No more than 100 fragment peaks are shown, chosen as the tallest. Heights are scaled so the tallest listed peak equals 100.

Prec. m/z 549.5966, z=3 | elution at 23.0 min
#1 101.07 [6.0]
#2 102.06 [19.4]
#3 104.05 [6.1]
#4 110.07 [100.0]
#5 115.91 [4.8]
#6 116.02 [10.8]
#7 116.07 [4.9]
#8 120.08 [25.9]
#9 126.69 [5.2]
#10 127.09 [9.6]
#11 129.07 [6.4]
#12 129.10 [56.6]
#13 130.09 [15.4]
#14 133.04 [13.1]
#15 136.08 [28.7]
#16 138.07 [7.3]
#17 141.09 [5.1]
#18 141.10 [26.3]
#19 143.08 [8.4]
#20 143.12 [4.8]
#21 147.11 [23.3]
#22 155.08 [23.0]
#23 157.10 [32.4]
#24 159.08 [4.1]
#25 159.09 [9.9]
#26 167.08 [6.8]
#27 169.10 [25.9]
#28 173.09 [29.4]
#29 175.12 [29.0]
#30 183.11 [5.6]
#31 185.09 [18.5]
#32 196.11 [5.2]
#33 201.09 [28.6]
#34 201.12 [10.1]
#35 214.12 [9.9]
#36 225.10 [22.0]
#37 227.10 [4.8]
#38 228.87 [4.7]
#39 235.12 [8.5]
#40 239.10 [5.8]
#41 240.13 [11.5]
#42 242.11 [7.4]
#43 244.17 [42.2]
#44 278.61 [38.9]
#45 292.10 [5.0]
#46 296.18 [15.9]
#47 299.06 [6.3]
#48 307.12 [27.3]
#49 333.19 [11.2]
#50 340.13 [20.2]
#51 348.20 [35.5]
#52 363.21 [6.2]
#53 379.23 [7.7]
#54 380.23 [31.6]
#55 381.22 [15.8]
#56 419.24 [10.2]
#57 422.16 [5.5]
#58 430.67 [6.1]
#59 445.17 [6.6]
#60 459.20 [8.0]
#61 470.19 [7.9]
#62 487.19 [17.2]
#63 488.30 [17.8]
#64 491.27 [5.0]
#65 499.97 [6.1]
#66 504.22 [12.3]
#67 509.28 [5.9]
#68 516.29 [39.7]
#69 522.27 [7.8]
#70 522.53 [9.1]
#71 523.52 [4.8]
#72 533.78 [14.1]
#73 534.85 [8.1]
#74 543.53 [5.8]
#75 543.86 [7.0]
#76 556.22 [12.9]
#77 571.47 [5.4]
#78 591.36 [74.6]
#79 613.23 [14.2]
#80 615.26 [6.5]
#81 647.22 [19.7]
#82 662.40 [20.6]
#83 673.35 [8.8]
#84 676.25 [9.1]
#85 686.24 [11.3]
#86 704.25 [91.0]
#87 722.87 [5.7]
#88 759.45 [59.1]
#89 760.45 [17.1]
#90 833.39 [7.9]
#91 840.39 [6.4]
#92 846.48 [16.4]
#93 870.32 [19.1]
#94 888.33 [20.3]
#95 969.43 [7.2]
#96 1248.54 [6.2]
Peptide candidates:
- HSDFC[Carbamidomethyl]GPSPAPLHPK (99%)
Molecular formula: C73H107N21O21S
Calculated monoisotopic mass: 1645.7671 Da
Share of listed intensity explained: 63%
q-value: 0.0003
Source protein: MAP/microtubule affinity-regulating kinase 4 (MARK4, Q96L34)
Residues: 422-436
Taxon: Homo sapiens
Stretches of unproven order: H1-S2, P11-L12
Marked peaks:
147.11 → y1
244.17 → y2
381.22 → y3
591.36 → y5
296.18 → y5^2
662.40 → y6
759.45 → y7
380.23 → y7^2
846.48 → y8
225.10 → b2
340.13 → b3
487.19 → b4
647.22 → b5
704.25 → b6
888.33 → b8
129.10 → y1-H2O
130.09 → y1-NH3
363.21 → y3-H2O
686.24 → b6-H2O
870.32 → b8-H2O
459.20 → a4
676.25 → a6
127.09 → int. GP-CO
141.10 → int. PA-CO
155.08 → int. GP
157.10 → int. PS-CO
167.08 → int. PS-H2O
169.10 → int. PA
185.09 → int. PS
235.12 → int. HP
242.11 → int. GPS
348.20 → int. PLH
379.23 → int. PAPL
419.24 → int. APLH
516.29 → int. PAPLH
110.07 → imm. H
120.08 → imm. F
133.04 → imm. C(cam)

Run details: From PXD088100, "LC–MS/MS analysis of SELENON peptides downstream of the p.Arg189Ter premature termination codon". Sample: Homo sapiens. Sample details: strain: HEK293; material: cultured cells; genotype: expressing SELENON R189* nonsense variant (FLAG-tagged); treatment: sodium selenite; dose: 1 µM; extract: whole-cell lysate, gel-separated. The peptides result from digestion with trypsin. Instrument: Q Exactive, HCD.